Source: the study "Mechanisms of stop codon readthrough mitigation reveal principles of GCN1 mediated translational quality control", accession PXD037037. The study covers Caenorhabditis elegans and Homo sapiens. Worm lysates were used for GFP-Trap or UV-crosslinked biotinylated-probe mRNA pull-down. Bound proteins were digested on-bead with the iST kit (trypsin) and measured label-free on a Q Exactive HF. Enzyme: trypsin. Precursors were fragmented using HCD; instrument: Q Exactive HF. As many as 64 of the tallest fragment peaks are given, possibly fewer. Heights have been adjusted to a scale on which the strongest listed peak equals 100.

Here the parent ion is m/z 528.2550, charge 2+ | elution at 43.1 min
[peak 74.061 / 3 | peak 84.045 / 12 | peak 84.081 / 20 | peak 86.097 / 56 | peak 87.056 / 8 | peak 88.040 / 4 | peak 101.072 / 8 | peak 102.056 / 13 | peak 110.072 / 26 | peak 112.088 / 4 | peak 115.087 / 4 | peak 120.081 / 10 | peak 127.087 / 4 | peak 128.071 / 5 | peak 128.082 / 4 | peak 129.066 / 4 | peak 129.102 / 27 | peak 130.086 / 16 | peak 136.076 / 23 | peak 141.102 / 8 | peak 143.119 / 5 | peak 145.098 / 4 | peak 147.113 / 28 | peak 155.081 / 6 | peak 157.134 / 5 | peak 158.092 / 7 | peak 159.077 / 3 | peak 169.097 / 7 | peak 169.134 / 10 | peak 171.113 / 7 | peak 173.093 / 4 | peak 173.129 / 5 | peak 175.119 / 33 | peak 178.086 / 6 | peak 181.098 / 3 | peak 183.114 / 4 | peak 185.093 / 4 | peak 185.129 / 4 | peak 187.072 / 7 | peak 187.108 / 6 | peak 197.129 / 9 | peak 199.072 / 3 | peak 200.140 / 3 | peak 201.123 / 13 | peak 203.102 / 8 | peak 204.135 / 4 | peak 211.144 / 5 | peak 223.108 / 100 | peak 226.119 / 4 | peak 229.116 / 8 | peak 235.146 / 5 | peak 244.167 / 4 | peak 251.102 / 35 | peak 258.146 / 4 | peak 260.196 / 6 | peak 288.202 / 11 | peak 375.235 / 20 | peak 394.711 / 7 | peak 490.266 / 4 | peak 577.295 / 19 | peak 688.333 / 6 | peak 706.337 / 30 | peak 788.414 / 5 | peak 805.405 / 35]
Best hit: SYVESDSLR
Reliability: confident
Lower-ranked matches: -
Mods: none
Precursor error: +2.2 ppm
Explained intensity: 58%
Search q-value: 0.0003
From protein: Helicase SKI2W (skih-2, Q19103)
Organism: Caenorhabditis elegans
Neutral mass: 1054.495 Da
Order taken from the database: S1-Y2
Marked peaks:
[peak 74.061 / 3 none | peak 84.045 / 12 immonium E-18 | peak 84.081 / 20 none | peak 86.097 / 56 immonium L/I | peak 87.056 / 8 none | peak 88.040 / 4 immonium D | peak 101.072 / 8 none | peak 102.056 / 13 immonium E | peak 110.072 / 26 none | peak 112.088 / 4 immonium R-17 | peak 115.087 / 4 none | peak 120.081 / 10 none | peak 127.087 / 4 none | peak 128.071 / 5 none | peak 128.082 / 4 none | peak 129.066 / 4 none | peak 129.102 / 27 none | peak 130.086 / 16 none | peak 136.076 / 23 immonium Y | peak 141.102 / 8 none | peak 143.119 / 5 none | peak 145.098 / 4 none | peak 147.113 / 28 none | peak 155.081 / 6 none | peak 157.134 / 5 none | peak 158.092 / 7 y1-17 | peak 159.077 / 3 none | peak 169.097 / 7 none | peak 169.134 / 10 none | peak 171.113 / 7 none | peak 173.093 / 4 none | peak 173.129 / 5 int SL-28 | peak 175.119 / 33 y1 | peak 178.086 / 6 none | peak 181.098 / 3 none | peak 183.114 / 4 int SL-18 | peak 185.093 / 4 none | peak 185.129 / 4 none | peak 187.072 / 7 none | peak 187.108 / 6 none | peak 197.129 / 9 none | peak 199.072 / 3 none | peak 200.140 / 3 none | peak 201.123 / 13 int SL | peak 203.102 / 8 none | peak 204.135 / 4 none | peak 211.144 / 5 none | peak 223.108 / 100 a2 | peak 226.119 / 4 none | peak 229.116 / 8 int VE | peak 235.146 / 5 none | peak 244.167 / 4 none | peak 251.102 / 35 b2 | peak 258.146 / 4 none | peak 260.196 / 6 none | peak 288.202 / 11 y2 | peak 375.235 / 20 y3 | peak 394.711 / 7 none | peak 490.266 / 4 y4 | peak 577.295 / 19 y5 | peak 688.333 / 6 y6-18 | peak 706.337 / 30 y6 | peak 788.414 / 5 none | peak 805.405 / 35 y7]